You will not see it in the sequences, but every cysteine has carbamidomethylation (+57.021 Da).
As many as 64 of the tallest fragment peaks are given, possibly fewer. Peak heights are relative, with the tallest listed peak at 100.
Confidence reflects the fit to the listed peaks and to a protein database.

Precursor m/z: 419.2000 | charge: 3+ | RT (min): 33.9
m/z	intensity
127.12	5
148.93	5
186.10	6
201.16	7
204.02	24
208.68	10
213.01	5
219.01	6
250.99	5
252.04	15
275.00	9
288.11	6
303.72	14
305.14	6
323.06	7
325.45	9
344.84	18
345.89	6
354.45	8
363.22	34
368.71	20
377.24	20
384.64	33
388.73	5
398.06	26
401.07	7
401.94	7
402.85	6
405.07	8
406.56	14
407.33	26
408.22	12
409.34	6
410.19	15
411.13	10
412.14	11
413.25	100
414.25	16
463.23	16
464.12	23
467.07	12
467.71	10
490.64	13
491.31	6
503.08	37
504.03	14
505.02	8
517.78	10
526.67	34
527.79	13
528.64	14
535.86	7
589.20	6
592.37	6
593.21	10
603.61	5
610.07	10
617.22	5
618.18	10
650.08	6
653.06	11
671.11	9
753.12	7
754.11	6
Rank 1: ANHPWFSPDGK
Est. probability: 99%
Calculated mass: 1254.5782 Da
Precursor mass error: +0.0 ppm
Explained intensity: 37%
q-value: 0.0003
Neutral mass: 1254.578 Da
Annotated peaks: precursor-H2O(3+) 413.25; y5 503.08; b9(2+) 526.67; y2 204.02; b6(2+) 377.24; y5(2+) 252.04; y5 iso1 504.03; b5(2+) 303.72; b9-H2O(2+) 517.78; y8(2+) 467.71; y10(2+) 593.21; y4(2+) 208.68; b3 323.06; y9(2+) 535.86; b3-H2O 305.14

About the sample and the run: enzyme=trypsin. The method of fragmentation was CID. Fragments were measured at unit resolution, so match them within 0.5 m/z.